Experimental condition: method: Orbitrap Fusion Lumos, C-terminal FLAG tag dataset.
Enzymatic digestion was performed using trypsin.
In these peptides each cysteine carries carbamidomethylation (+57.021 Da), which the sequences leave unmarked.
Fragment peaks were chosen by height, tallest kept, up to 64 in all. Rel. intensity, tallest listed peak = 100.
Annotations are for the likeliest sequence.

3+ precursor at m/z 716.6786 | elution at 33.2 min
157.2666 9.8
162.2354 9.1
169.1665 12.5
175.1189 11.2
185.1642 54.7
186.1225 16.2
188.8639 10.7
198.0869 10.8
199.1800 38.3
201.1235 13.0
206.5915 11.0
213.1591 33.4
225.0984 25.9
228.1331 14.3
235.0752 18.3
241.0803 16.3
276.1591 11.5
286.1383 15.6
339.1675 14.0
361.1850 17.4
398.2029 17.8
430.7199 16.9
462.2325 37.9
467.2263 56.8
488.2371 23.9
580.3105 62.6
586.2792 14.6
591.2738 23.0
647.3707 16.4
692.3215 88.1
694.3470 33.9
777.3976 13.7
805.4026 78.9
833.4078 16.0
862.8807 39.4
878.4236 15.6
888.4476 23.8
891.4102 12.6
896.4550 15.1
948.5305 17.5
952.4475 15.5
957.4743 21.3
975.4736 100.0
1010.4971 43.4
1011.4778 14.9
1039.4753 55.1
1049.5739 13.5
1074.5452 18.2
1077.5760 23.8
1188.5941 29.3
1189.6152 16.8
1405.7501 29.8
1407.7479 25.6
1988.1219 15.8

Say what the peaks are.
y1 175.1189; y3 361.1850; y4 462.2325; y5 591.2738; y6 692.3215; y7 805.4026; y8 952.4475; y9 1039.4753; b2 225.0984; b4 467.2263; b5 580.3105; b6 694.3470; b7++ 398.2029; b8 896.4550; b9 1010.4971; y8-CH4SO 888.4476; y9-CH4SO 975.4736; y10-CH4SO 1074.5452; y11-CH4SO 1188.5941; b6-NH3++ 339.1675; b7-H2O 777.3976; b8-H2O 878.4236; int IN 228.1331; int SM(ox) 235.0752

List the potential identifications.
HSELINTTNVSM(ox)LTETGER (99%)

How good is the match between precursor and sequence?
The m/z calculates to 716.6794, so the error is -1.2 ppm.

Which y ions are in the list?
y1, y3, y4, y5, y6, y7, y8 and y9.

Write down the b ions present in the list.
b2, b4, b5, b6, b7, b8 and b9.

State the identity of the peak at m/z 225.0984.
m/z 225.0984 = b2; the first 2 residues (HS), charge 1+.